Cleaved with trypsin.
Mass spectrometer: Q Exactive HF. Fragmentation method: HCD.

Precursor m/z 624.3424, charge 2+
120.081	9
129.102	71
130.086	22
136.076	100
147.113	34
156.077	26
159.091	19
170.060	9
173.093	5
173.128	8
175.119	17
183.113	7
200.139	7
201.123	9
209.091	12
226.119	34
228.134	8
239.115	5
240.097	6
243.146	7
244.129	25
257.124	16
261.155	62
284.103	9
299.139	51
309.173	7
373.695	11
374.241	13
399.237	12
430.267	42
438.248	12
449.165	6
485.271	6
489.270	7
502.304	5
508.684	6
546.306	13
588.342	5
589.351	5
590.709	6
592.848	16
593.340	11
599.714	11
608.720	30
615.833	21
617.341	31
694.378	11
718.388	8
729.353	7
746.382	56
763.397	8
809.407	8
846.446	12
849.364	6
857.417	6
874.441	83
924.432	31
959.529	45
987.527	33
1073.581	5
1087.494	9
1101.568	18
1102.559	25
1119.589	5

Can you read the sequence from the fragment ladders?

Precursor record: m/z 624.3424 | charge 2+ | neutral mass 1246.670 Da.

Start at 19.018 (water plus a proton) and follow the y series from the C-terminus:
y1 147.113: +128.095 = K
y2 261.155: +114.042 = N
y3 374.241: +113.086 = L/I
Intact peptide (MH+) less the final y ion: 873.44 = an unread stretch

In the b series, reading runs from the N-terminus and begins at a proton (1.007):
b? 399.237: +398.230 = an unread stretch
b? 546.306: +147.069 = F
b? 617.341: +71.035 = A
b? 746.382: +129.041 = E
b? 874.441: +128.059 = Q
b? 987.527: +113.086 = L/I
b? 1101.568: +114.041 = N
Whole peptide (MH+, less water) minus the last b ion: 128.10 = K

Reading, N- to C-terminus: [398.230]FAEQLNK (unresolved stretches are given as masses). Each L may be isoleucine.

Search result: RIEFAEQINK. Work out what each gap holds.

- RIE: calculated 398.228, observed 398.230
Calculated mass 1246.667 Da; observed 1246.670 Da.

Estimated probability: 0.99
Fragment matches: 120.081 imm F, 129.102 y1-H2O, 130.086 y1-NH3, 147.113 y1, 243.146 y2-H2O, 244.129 y2-NH3, 261.155 y2, 309.173 b5++, 373.695 b6++, 374.241 y3, 399.237 b3, 485.271 y4-NH3, 546.306 b4, 615.833 prec-NH3++, 617.341 b5, 718.388 a6, 729.353 b6-NH3, 746.382 b6, 846.446 a7, 857.417 b7-NH3, 874.441 b7, 959.529 a8, 987.527 b8, 1101.568 b9